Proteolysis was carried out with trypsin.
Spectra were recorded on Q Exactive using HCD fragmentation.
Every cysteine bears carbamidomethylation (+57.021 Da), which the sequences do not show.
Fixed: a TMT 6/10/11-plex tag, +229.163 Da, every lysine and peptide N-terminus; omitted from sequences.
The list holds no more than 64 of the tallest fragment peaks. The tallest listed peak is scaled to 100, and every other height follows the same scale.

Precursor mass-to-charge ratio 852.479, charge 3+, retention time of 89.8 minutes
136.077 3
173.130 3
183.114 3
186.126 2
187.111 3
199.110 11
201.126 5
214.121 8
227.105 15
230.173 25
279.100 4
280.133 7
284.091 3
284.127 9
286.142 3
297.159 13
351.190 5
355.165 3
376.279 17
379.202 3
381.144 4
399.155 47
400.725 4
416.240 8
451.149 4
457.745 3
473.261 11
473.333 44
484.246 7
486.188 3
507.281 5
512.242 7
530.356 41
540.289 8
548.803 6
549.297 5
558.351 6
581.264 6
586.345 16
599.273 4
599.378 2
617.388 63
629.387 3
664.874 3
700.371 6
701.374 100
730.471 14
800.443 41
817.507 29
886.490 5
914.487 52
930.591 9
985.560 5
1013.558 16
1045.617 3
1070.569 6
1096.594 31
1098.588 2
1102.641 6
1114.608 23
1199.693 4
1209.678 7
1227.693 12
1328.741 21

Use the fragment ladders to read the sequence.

The 3+ precursor at m/z 852.479 corresponds to a neutral mass of 2554.415 Da.

y-ion series, C-terminus onward, starting at 19.018 (water plus a proton):
y1 376.279: +357.261 = K(+229.16)
y2 473.333: +97.054 = P
y3 530.356: +57.023 = G
y4 617.388: +87.032 = S
y5 730.471: +113.083 = L/I
y6 817.507: +87.036 = S
y7 930.591: +113.084 = L/I
y8 1045.617: +115.026 = D
y9 1102.641: +57.024 = G
y11 1328.741: +226.100 = a mass that would fit E + P
Step from the final y ion to the whole peptide (MH+): 1226.68 = an open gap

b ladder, read from the N-terminal end, beginning with a proton (1.007):
b? 416.240: +415.233 = a mass that would fit W, or A + D, or E + G, after taking off the terminal +229.16
b? 473.261: +57.021 = G
b? 586.345: +113.084 = L/I
b? 701.374: +115.029 = D
b? 800.443: +99.069 = V
b? 914.487: +114.044 = N
b? 1013.558: +99.071 = V
b? 1114.608: +101.050 = T
b? 1227.693: +113.085 = L/I

These steps get as far as <415.233>GLDVNVTL<226.100>GDLSLSGPK, leaving the gaps open. Mass does not tell L from I, so L stands for either.

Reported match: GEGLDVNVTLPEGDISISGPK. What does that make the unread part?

[+229.1629]-GE accounts for the 415.233 gap (calc. 415.227).
PE accounts for the 226.100 gap (calc. 226.095).
Peptide mass: 2554.390 Da (calculated).

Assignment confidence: 99%
Peak identities:
- y_1, 376.279
- y_2, 473.333
- y_3, 530.356
- y_4, 617.388
- y_5, 730.471
- y_6, 817.507
- y_7, 930.591
- y_8, 1045.617
- y_9, 1102.641
- y_11, 1328.741
- y_11(2+), 664.874
- b_2, 416.240
- b_3, 473.261
- b_4, 586.345
- b_5, 701.374
- b_6, 800.443
- b_7, 914.487
- b_8, 1013.558
- b_9, 1114.608
- b_10, 1227.693
- y_4-H2O, 599.378
- b_9-H2O, 1096.594
- b_10-H2O, 1209.678
- a_4, 558.351
- a_7, 886.490
- a_8, 985.560
- a_10, 1199.693
- internal-VT-CO, 173.130
- internal-VT-H2O, 183.114
- internal-VN-CO, 186.126
- internal-PE-CO, 199.110
- internal-VT, 201.126
- internal-VN, 214.121
- internal-PE, 227.105
- internal-PEG, 284.127
- internal-GLD, 286.142
- internal-PEGD, 399.155
- internal-PEGDI, 512.242
- internal-PEGDIS, 599.273
- tag ion, 230.173